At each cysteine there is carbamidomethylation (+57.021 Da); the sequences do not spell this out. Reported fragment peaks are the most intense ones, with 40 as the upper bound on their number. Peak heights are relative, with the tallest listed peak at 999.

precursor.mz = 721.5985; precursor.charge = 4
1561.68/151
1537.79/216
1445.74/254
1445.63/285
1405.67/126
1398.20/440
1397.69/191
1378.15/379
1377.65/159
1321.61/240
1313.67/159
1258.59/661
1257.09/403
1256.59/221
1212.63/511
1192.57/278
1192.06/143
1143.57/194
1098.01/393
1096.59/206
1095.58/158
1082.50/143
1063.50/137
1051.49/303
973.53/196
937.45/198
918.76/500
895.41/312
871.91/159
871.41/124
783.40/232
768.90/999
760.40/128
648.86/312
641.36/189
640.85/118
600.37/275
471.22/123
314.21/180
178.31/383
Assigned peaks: y12++ 648.86; z7 783.40; z10 +KPS 1095.58; z12++ +GK 640.85; z16++ 871.41; c5 600.37; c6 +C 760.40; c9 +M[Oxidation]VH 1143.57; c10 +D 1258.59; c15++ 895.41; c18++ +KPS 1051.49; c21++ +SPP 1192.06; c22++ +E 1256.59; c24++ +EL 1377.65; c24+++ 918.76; z10+H 1096.59; z16++ isotope 871.91; c21++ isotope 1192.57; c22++ isotope 1257.09; c24++ isotope 1378.15
Peptide: LLVQECM[Oxidation]VHDCADGKKPSSPPEELK
Match confidence: 90%
Elemental formula: C121H199N33O42S3 | Precursor mass error: +1.3 ppm | Backbone bonds with an ion: 10 of 24 | Source protein: Urokinase-type plasminogen activator (PLAU, P00749) | Protein positions: 141-165 | Protein's organism: Homo sapiens | Measured neutral mass: 2882.365 Da | Order not fixed by the main ion series: L1-E5, M7-H9, C11-D13, G14-K15, K16-S18, S19-P21, E23-L24

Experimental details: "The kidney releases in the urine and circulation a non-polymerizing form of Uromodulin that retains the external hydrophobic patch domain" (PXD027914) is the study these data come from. The material is from Homo sapiens. Sample conditions: method: Orbitrap Fusion Lumos, trypsin digest, EThcD. Digest: trypsin. The fragments were produced by EThcD.